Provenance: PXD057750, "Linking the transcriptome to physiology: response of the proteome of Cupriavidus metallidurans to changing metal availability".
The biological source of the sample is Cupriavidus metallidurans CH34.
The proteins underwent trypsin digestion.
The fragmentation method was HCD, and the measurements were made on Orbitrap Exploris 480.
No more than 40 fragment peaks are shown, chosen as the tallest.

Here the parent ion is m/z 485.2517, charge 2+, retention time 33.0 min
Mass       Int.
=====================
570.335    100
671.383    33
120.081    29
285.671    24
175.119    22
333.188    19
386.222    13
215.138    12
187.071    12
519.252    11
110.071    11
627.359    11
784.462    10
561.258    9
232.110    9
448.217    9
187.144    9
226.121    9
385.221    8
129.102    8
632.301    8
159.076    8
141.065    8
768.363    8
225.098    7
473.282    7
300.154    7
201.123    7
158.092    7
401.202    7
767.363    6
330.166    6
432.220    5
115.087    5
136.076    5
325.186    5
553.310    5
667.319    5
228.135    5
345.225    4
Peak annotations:
158.092	y1-NH3
175.119	y1
432.220	y4
561.258	y5
632.301	y6
667.319	b6
Assignment: (pyro)-EILAEEAGR (35%)